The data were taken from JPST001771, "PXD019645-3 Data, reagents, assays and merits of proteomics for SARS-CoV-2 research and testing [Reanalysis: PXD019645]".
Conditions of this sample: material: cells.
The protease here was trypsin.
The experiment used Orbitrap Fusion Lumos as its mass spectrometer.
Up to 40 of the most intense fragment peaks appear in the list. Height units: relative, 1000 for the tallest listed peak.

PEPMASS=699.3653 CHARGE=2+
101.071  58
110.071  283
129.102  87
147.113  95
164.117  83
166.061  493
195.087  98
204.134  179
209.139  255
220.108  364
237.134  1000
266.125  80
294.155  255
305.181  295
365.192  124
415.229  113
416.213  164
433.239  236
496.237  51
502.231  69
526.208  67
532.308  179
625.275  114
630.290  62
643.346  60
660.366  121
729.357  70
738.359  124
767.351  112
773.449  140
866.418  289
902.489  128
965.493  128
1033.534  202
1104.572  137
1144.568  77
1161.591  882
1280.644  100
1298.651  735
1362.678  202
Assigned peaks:
immonium Q: 101.071
immonium H: 110.071
y1-H2O: 129.102
y1: 147.113
HG internal: 195.087
y2: 204.134
a2: 209.139
b2: 237.134
HGA internal: 266.125
b3: 294.155
y3: 305.181
b4: 365.192
y4-H2O: 415.229
y4-NH3: 416.213
y4: 433.239
b5: 496.237
MELQ internal: 502.231
y5: 532.308
b6: 625.275
y6-NH3: 643.346
y6: 660.366
b7: 738.359
y7: 773.449
b8: 866.418
y8: 902.489
b9: 965.493
y9: 1033.534
y10: 1104.572
y11-NH3: 1144.568
y11: 1161.591
y12-H2O: 1280.644
y12: 1298.651
Proposed peptide: VHGAMELQVQTGK (confidence 0.99)
Calculated mass: 1396.7133 Da | Precursor error: +2.0 ppm | Share of listed intensity explained: 83% | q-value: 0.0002 | Measured neutral mass: 1396.716 Da